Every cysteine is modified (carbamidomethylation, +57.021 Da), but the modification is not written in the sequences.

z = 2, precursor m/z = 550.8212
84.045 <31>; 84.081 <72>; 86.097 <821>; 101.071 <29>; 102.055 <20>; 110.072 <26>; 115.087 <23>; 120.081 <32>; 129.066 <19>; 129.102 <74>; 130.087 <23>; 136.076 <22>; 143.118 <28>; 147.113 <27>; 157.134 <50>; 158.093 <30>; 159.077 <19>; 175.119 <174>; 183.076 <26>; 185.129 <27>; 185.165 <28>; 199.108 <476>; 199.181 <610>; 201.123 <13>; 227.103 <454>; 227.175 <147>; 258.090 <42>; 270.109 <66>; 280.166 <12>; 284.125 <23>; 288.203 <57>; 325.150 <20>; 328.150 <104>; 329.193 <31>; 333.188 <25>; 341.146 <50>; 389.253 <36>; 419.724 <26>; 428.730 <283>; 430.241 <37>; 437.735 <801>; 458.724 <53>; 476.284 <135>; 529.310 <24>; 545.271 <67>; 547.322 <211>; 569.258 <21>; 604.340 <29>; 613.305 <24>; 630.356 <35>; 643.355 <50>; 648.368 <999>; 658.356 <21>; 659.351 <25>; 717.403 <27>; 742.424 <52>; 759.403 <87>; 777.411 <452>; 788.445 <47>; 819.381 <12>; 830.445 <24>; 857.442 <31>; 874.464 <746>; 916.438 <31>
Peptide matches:
1. LLPETASTIR [0.99]
Modified residues: none
Formula: C48H85N13O16
Precursor error: +3.7 ppm
Bond coverage: 8 of 9
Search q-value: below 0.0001
Observed mass: 1099.628 Da
Order not shown by the fragments: none
Peaks accounted for: 175.119 is y1; 288.203 is y2; 389.253 is y3; 476.284 is y4; 547.322 is y5; 648.368 is y6; 777.411 is y7; 874.464 is y8; 437.735 is y8(2+); 227.175 is b2; 158.093 is y1-NH3; 529.310 is y5-H2O; 630.356 is y6-H2O; 759.403 is y7-H2O; 857.442 is y8-NH3; 428.730 is y8-H2O(2+); 199.181 is a2; 159.077 is internal AS; 199.108 is internal PE-CO; 227.103 is internal PE; 328.150 is internal PET; 84.045 is E-H2O immonium; 86.097 is L/I immonium; 102.055 is E immonium

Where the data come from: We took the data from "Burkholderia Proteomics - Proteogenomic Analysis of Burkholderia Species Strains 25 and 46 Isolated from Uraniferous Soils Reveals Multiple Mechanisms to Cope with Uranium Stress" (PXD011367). The analysed material came from Burkholderia sp. H5.7(2011). Digest: trypsin. Data acquired on Q Exactive.